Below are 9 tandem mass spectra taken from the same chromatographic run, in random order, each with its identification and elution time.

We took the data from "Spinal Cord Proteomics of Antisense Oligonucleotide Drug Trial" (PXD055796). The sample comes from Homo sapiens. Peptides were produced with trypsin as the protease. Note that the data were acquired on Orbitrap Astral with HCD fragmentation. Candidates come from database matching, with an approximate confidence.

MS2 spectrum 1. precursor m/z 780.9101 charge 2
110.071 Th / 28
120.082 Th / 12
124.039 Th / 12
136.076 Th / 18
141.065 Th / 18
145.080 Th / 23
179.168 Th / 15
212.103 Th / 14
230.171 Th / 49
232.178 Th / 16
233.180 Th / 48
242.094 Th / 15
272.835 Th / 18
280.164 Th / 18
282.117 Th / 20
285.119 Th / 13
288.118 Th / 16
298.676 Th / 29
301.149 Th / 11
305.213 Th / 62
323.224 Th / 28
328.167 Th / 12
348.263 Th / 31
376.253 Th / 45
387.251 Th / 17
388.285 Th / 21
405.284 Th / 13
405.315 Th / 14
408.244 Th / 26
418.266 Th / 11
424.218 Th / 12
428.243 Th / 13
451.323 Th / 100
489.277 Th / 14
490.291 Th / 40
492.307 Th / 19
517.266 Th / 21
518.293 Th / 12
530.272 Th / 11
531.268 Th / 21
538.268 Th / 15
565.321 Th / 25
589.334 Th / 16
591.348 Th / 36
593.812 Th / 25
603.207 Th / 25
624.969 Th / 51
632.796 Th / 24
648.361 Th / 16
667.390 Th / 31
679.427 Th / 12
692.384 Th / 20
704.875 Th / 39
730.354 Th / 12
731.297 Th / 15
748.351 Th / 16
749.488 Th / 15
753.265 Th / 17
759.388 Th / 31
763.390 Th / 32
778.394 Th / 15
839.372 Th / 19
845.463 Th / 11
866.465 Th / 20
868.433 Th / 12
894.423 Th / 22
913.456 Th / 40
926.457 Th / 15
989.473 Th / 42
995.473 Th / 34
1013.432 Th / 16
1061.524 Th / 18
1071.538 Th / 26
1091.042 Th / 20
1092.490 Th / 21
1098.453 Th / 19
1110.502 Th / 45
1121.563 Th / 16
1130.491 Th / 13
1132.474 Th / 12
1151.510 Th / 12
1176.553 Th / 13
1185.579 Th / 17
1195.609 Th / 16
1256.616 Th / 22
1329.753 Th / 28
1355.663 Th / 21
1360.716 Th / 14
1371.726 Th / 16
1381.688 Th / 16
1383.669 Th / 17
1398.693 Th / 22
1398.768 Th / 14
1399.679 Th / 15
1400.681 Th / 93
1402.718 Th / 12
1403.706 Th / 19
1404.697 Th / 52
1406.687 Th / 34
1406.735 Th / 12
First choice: [TMTpro]-ANTGMDTDK[TMTpro], 0.99
Annotated peaks: 451.323 [y1+], 667.390 [y3+], 913.456 [y5+], 1071.538 [y7+], 1185.579 [y8+], 376.253 [b1+], 490.291 [b2+], 591.348 [b3+], 648.361 [b4+], 894.423 [b6+], 995.473 [b7+], 1110.502 [b8+], 1092.490 [b8-H2O+], 348.263 [a1+], 305.213 [whole tag]
RT: 2.1 min

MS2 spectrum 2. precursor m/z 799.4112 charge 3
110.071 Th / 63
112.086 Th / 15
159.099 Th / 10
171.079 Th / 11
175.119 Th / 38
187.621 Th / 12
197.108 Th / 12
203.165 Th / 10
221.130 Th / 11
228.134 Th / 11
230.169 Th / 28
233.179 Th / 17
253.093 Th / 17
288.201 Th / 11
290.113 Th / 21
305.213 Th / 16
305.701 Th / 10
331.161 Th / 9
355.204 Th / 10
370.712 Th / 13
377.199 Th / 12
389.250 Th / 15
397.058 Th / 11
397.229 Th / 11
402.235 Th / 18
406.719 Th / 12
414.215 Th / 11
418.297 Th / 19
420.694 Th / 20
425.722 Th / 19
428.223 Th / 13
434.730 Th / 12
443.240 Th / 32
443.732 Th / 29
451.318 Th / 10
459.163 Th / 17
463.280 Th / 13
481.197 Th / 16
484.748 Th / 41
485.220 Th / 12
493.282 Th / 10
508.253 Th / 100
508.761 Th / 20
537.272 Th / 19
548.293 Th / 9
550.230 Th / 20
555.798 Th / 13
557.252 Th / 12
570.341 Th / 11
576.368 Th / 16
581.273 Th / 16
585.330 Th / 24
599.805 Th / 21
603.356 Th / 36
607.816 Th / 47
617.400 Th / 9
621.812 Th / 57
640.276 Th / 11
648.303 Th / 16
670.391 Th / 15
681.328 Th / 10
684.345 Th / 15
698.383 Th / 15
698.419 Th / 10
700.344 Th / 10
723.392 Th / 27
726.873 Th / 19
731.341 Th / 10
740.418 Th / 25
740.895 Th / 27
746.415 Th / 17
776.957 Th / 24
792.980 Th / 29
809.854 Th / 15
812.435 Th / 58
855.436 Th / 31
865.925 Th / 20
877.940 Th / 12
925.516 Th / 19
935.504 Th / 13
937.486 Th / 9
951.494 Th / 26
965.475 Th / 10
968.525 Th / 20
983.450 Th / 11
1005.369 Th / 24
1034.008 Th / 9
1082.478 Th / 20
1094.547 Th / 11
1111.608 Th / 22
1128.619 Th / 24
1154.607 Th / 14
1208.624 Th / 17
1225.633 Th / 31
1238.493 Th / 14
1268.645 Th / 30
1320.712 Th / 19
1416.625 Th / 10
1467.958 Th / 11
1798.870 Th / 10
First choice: [TMTpro]-LHTDDELNWLDHGR[Deamidated]TLR, 0.90
Annotated peaks: 175.119 [y1+], 288.201 [y2+], 389.250 [y3+], 603.356 [y5+], 740.418 [y6+], 370.712 [y6++], 855.436 [y7+], 428.223 [y7++], 968.525 [y8+], 1154.607 [y9+], 1268.645 [y10+], 418.297 [b1+], 443.732 [b5++], 508.253 [b6++], 621.812 [b8++], 723.392 [y6-NH3+], 951.494 [y8-NH3+], 434.730 [b5-H2O++], 555.798 [b7-H2O++], 414.215 [int LNW], 110.071 [imm. H], 112.086 [imm. R-NH3], 305.213 [whole tag]
RT: 7.4 min

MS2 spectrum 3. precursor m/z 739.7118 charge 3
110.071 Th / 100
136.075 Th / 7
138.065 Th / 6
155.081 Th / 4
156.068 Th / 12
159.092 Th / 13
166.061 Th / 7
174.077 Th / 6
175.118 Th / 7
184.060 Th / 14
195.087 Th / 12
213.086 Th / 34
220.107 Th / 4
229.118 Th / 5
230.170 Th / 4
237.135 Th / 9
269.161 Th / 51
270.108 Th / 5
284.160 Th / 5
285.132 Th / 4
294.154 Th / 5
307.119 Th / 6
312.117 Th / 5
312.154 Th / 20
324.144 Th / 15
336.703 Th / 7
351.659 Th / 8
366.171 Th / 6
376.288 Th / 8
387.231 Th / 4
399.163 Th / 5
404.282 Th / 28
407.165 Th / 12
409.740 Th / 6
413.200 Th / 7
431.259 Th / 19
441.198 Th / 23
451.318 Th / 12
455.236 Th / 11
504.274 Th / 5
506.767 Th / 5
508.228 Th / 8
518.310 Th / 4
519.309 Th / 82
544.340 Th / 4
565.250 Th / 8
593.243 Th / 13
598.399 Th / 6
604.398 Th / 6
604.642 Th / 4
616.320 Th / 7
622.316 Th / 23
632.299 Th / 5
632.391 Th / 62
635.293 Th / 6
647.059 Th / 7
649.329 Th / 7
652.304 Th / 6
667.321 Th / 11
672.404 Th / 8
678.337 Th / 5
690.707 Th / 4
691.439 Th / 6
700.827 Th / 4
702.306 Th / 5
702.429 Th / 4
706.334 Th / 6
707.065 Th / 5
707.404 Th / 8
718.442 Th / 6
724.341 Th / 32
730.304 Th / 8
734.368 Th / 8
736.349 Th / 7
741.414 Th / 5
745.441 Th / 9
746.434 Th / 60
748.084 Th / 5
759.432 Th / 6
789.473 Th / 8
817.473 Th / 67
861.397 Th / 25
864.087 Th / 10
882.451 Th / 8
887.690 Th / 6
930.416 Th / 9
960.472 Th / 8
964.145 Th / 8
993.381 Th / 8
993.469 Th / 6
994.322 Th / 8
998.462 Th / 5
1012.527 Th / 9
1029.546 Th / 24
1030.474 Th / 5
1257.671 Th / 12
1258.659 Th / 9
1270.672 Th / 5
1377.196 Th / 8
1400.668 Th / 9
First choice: [TMTpro]-VDINAPDVEVHGPDWHL, 0.99
Annotated peaks: 269.161 [y2+], 455.236 [y3+], 667.321 [y5+], 724.341 [y6+], 861.397 [y7+], 960.472 [y8+], 652.304 [y11++], 1400.668 [y12+], 700.827 [y12++], 736.349 [y13++], 404.282 [b1+], 519.309 [b2+], 632.391 [b3+], 746.434 [b4+], 817.473 [b5+], 1029.546 [b7+], 1257.671 [b9+], 706.334 [y6-H2O+], 1012.527 [b7-NH3+], 376.288 [a1+], 604.398 [a3+], 718.442 [a4+], 789.473 [a5+], 155.081 [int GP], 195.087 [int HG], 213.086 [int PD], 229.118 [int DI], 237.135 [int VH], 270.108 [int GPD], 294.154 [int VHG], 312.154 [int PDV], 324.144 [int WH], 399.163 [int PDW], 407.165 [int HGPD], 441.198 [int PDVE], 110.071 [imm. H], 159.092 [imm. W]
RT: 10.8 min

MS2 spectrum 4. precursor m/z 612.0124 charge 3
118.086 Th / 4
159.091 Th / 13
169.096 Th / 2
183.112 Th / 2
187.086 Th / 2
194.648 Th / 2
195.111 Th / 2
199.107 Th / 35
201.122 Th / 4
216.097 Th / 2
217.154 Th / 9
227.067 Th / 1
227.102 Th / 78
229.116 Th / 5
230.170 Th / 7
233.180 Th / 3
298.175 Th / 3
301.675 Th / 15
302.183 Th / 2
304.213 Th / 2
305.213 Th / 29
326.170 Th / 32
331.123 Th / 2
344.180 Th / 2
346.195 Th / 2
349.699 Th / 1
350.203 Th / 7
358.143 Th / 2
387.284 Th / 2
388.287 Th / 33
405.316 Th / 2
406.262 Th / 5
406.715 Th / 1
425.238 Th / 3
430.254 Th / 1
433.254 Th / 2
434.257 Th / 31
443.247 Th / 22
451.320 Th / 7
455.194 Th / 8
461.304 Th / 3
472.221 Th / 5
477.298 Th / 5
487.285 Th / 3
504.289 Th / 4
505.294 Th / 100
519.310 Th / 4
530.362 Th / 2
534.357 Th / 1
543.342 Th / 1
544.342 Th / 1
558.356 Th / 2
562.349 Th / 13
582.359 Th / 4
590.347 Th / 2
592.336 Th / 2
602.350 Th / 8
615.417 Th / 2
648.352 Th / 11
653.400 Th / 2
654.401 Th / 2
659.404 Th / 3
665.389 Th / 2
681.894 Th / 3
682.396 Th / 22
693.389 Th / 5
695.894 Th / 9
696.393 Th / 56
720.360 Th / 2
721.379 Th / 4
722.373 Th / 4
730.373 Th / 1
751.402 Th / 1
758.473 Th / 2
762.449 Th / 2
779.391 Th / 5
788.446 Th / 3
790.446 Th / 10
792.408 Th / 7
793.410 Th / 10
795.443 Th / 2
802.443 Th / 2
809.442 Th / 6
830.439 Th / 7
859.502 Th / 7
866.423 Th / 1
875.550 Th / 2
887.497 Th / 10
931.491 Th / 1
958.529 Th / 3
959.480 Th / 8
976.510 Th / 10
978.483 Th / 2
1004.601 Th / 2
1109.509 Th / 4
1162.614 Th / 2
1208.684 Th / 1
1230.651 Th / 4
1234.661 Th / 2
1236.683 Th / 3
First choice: [TMTpro]-EAPPMEK[TMTpro]PEVV, 0.99
Annotated peaks: 118.086 [y1+], 217.154 [y2+], 346.195 [y3+], 443.247 [y4+], 875.550 [y5+], 1004.601 [y6+], 434.257 [b1+], 505.294 [b2+], 602.350 [b3+], 830.439 [b5+], 959.480 [b6+], 696.393 [b7++], 809.442 [b9++], 425.238 [y4-H2O+], 487.285 [b2-H2O+], 406.262 [a1+], 477.298 [a2+], 802.443 [a5+], 931.491 [a6+], 326.170 [int PEV], 358.143 [int PME], 455.194 [int PPME], 659.404 [int EK[TMTpro]P], 693.389 [int MEK[TMTpro]], 758.473 [int K[TMTpro]PEV], 788.446 [int EK[TMTpro]PE], 790.446 [int PMEK[TMTpro]], 887.497 [int PPMEK[TMTpro]], 305.213 [whole tag]
RT: 7.1 min

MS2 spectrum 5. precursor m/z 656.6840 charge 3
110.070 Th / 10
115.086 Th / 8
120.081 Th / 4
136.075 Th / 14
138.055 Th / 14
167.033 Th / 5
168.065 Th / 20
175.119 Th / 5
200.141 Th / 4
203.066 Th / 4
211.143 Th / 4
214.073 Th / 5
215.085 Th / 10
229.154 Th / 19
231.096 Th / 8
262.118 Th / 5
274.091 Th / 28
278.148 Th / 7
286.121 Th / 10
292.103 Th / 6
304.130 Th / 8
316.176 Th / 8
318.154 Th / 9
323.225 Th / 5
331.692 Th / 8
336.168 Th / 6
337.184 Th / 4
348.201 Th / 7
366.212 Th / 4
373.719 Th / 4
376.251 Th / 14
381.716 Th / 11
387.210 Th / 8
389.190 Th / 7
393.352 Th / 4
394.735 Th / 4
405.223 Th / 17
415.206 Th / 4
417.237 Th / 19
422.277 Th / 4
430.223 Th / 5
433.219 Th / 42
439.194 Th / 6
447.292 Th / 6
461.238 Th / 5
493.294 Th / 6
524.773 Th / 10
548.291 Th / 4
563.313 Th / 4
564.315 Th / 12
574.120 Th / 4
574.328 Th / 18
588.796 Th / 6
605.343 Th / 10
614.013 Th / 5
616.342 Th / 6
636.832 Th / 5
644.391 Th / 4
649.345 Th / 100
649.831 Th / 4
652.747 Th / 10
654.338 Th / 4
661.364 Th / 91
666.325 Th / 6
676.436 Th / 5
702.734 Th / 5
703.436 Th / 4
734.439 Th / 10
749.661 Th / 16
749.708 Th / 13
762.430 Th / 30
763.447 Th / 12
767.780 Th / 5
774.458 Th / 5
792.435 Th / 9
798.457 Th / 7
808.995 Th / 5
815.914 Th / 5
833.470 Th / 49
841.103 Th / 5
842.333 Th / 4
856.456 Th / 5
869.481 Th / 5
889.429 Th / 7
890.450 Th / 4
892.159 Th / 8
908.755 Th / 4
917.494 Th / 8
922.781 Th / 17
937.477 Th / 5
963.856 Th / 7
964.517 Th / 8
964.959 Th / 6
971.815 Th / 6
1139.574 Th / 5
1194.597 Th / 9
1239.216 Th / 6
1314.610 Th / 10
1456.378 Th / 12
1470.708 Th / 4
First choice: [TMTpro]-AASDIAMTELPPTHPI, 0.99
Annotated peaks: 229.154 [y2+], 366.212 [y3+], 564.315 [y5+], 661.364 [y6+], 774.458 [y7+], 376.251 [b1+], 447.292 [b2+], 649.345 [b4+], 762.430 [b5+], 833.470 [b6+], 964.517 [b7+], 1194.597 [b9+], 211.143 [y2-H2O+], 348.201 [y3-H2O+], 734.439 [a5+], 286.121 [int AMT-H2O], 304.130 [int AMT], 318.154 [int PTH-H2O], 336.168 [int PTH], 433.219 [int PPTH], 110.070 [imm. H]
RT: 9.8 min

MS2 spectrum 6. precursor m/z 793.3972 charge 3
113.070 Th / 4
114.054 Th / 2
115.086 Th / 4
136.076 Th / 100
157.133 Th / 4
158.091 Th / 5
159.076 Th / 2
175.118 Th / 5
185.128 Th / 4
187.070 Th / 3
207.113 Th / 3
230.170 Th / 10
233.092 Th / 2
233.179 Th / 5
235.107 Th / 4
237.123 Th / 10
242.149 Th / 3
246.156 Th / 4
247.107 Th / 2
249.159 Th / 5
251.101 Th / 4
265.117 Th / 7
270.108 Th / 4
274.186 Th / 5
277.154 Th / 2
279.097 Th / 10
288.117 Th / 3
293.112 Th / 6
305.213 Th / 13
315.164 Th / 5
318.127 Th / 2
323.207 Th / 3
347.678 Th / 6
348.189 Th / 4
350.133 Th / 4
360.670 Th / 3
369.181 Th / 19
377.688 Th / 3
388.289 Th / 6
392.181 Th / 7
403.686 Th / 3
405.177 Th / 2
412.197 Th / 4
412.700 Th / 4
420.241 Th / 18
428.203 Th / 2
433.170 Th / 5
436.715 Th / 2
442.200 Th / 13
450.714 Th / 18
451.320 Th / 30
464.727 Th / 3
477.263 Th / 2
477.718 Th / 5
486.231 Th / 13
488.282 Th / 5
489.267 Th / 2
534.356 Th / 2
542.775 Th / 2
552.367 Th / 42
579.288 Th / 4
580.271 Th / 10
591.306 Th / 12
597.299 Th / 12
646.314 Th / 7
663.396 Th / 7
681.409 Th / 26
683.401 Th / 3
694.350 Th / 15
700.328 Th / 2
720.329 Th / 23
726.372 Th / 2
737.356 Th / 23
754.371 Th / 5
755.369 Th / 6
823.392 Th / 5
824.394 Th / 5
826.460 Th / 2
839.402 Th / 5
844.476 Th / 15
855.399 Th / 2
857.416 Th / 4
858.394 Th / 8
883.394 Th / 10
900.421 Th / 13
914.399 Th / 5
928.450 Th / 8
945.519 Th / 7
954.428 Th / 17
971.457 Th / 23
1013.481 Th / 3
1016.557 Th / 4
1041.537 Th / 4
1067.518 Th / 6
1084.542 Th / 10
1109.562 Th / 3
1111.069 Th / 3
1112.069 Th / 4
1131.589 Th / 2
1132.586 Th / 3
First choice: [TMTpro]-DC[Carbamidomethyl]R[Deamidated]YALYDATYETK[TMTpro], 0.90
Annotated peaks: 451.320 [y1+], 552.367 [y2+], 681.409 [y3+], 844.476 [y4+], 945.519 [y5+], 1016.557 [y6+], 1131.589 [y7+], 420.241 [b1+], 580.271 [b2+], 737.356 [b3+], 369.181 [b3++], 900.421 [b4+], 450.714 [b4++], 971.457 [b5+], 486.231 [b5++], 1084.542 [b6+], 542.775 [b6++], 534.356 [y2-H2O+], 663.396 [y3-H2O+], 826.460 [y4-H2O+], 720.329 [b3-NH3+], 360.670 [b3-NH3++], 883.394 [b4-NH3+], 442.200 [b4-NH3++], 954.428 [b5-NH3+], 477.718 [b5-NH3++], 1067.518 [b6-NH3+], 157.133 [int AL-CO], 159.076 [int DA-CO], 185.128 [int AL], 187.070 [int DA], 207.113 [int YA-CO], 235.107 [int YA], 237.123 [int TY-CO], 247.107 [int TY-H2O], 249.159 [int LY-CO], 251.101 [int YD-CO], 265.117 [int TY], 270.108 [int DAT-H2O], 277.154 [int LY], 279.097 [int YD], 288.117 [int DAT], 293.112 [int YE], 348.189 [int YAL], 350.133 [int YDA], 392.181 [int LYD], 136.076 [imm. Y], 305.213 [whole tag]
RT: 7.4 min

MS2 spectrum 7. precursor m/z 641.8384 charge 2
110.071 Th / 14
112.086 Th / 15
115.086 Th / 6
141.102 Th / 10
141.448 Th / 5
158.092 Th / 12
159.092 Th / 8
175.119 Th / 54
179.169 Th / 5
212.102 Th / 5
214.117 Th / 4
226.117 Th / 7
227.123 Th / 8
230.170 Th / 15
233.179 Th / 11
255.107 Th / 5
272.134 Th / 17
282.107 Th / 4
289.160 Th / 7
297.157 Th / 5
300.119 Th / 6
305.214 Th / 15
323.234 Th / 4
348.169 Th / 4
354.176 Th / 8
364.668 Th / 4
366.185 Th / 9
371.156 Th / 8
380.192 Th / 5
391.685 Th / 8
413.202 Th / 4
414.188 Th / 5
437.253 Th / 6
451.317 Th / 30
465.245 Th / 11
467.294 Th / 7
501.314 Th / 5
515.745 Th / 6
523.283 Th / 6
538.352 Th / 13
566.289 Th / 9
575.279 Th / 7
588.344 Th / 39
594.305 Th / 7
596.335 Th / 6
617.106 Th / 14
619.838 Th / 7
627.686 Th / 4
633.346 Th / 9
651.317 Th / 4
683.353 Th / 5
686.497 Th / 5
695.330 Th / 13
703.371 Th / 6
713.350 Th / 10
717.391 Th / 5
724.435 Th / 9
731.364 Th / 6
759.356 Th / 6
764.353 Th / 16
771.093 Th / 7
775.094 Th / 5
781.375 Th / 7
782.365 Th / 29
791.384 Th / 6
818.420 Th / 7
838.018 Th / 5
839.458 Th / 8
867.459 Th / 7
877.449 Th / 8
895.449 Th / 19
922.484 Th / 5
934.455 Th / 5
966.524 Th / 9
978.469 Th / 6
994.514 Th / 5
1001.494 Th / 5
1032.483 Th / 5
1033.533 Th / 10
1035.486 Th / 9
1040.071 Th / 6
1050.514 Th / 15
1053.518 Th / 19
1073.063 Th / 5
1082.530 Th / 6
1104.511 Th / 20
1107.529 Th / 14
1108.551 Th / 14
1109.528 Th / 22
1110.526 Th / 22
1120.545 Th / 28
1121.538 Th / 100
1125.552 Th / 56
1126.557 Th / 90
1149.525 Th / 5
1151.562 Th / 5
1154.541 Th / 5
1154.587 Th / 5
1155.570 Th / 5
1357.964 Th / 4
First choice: [TMTpro]-C[Carbamidomethyl]TESLVNR, 0.99
Annotated peaks: 175.119 [y1+], 289.160 [y2+], 501.314 [y4+], 588.344 [y5+], 717.391 [y6+], 465.245 [b1+], 566.289 [b2+], 695.330 [b3+], 782.365 [b4+], 895.449 [b5+], 994.514 [b6+], 1108.551 [b7+], 158.092 [y1-NH3+], 272.134 [y2-NH3+], 764.353 [b4-H2O+], 877.449 [b5-H2O+], 437.253 [a1+], 867.459 [a5+], 966.524 [a6+], 112.086 [imm. R-NH3], 305.214 [whole tag]
RT: 2.0 min

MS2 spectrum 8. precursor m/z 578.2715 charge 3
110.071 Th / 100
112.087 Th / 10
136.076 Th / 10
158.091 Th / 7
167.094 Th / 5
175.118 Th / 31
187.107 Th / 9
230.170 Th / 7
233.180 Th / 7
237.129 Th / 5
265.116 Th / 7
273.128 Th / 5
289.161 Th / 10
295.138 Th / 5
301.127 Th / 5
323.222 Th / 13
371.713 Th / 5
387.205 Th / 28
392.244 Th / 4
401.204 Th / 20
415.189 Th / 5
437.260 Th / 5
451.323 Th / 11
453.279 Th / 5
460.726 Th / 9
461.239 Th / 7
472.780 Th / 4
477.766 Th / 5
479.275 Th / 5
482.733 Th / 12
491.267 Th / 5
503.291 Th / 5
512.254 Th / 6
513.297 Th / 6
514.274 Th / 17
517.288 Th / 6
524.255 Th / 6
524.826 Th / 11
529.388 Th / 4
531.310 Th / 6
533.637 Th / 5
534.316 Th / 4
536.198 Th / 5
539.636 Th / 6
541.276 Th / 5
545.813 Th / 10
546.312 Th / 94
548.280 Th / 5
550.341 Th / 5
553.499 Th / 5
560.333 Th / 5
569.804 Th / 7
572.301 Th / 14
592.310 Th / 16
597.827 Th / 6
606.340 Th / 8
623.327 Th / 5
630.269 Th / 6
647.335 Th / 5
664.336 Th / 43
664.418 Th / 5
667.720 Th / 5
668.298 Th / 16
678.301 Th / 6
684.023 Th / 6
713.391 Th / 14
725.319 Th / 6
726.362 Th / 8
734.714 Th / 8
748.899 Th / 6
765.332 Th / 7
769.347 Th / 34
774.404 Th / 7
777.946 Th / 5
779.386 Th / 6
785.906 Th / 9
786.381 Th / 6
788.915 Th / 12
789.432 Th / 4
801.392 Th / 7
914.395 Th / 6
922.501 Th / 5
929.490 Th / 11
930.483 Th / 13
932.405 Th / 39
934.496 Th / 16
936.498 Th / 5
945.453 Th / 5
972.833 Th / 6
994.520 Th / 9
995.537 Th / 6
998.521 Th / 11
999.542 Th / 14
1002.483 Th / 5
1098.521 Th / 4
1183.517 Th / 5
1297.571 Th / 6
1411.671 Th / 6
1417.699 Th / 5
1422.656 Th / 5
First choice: [TMTpro]-MNGGHYTYSENR, 0.99
Annotated peaks: 175.118 [y1+], 289.161 [y2+], 668.298 [y5+], 769.347 [y6+], 932.405 [y7+], 1183.517 [y10+], 1297.571 [y11+], 664.336 [b4+], 801.392 [b5+], 401.204 [b5++], 482.733 [b6++], 158.091 [y1-NH3+], 914.395 [y7-H2O+], 524.255 [b7-H2O++], 110.071 [imm. H], 112.087 [imm. R-NH3], 136.076 [imm. Y]
RT: 1.6 min

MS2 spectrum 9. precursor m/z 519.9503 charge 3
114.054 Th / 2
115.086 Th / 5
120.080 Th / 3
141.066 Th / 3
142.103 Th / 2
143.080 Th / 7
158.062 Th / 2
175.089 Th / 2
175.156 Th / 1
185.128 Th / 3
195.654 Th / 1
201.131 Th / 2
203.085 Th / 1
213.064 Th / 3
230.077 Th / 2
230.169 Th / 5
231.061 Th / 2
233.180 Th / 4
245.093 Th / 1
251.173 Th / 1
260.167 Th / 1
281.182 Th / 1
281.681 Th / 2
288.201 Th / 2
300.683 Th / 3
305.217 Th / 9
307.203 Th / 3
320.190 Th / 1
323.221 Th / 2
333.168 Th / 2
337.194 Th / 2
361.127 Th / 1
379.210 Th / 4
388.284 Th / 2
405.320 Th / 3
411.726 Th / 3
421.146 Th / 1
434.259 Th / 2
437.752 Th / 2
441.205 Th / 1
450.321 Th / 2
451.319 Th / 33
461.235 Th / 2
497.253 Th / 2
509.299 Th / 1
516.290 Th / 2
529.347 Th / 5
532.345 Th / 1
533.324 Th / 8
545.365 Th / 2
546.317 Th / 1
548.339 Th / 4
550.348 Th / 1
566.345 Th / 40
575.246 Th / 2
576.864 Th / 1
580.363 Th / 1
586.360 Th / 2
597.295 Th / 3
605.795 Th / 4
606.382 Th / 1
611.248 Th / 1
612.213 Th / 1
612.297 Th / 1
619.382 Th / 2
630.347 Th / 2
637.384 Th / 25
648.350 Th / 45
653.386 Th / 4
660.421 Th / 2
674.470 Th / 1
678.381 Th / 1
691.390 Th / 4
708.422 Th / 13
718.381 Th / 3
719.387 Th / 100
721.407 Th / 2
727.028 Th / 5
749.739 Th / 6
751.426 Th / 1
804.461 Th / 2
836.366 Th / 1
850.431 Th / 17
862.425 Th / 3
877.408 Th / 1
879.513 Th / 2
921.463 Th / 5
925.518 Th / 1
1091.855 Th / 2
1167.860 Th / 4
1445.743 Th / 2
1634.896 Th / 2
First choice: [TMTpro]-LDDAMAADK[TMTpro], 0.99
Annotated peaks: 451.319 [y1+], 566.345 [y2+], 637.384 [y3+], 708.422 [y4+], 533.324 [b2+], 648.350 [b3+], 719.387 [b4+], 850.431 [b5+], 921.463 [b6+], 548.339 [y2-H2O+], 691.390 [y4-NH3+], 115.086 [int AA-CO], 143.080 [int AA], 175.089 [int AM-CO], 203.085 [int AM], 231.061 [int DD]
RT: 5.4 min